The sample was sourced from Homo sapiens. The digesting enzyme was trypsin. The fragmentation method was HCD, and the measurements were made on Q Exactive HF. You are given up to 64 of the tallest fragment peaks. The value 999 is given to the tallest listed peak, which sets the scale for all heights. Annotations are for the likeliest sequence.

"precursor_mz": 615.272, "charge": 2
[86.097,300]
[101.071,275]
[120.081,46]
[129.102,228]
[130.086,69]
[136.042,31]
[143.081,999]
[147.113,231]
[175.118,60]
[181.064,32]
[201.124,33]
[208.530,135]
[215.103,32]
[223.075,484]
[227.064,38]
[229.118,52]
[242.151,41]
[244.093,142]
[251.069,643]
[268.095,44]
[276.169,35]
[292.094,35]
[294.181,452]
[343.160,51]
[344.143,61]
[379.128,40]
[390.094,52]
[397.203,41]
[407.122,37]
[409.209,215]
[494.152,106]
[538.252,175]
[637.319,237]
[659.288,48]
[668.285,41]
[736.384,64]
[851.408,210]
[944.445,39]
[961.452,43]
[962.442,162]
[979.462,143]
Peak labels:
m/z 147.113: y1
m/z 294.181: y2
m/z 409.209: y3
m/z 538.252: y4
m/z 637.319: y5
m/z 736.384: y6
m/z 851.408: y7
m/z 979.462: y8
m/z 251.069: b2
m/z 379.128: b3
m/z 494.152: b4
m/z 129.102: y1-H2O
m/z 130.086: y1-NH3
m/z 276.169: y2-H2O
m/z 961.452: y8-H2O
m/z 962.442: y8-NH3
m/z 223.075: a2
m/z 201.124: int(VE-CO)
m/z 215.103: int(DV)
m/z 229.118: int(VE)
m/z 244.093: int(QD)
m/z 292.094: int(M(diox)Q)
m/z 343.160: int(QDV)
m/z 344.143: int(VED)
m/z 407.122: int(M(diox)QD)
m/z 101.071: imm(Q)
m/z 120.081: imm(F)
Proposed sequence: SM(diox)QDVVEDFK
Match probability: 90%
Other candidates: none
Modified residues: dioxidation on M2
Theoretical neutral mass: 1228.5282 Da
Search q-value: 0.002
Protein match: Keratin, type II cytoskeletal 7 (KRT7, P08729)
Protein positions: 168-177
Organism: Homo sapiens
Precursor neutral mass: 1228.529 Da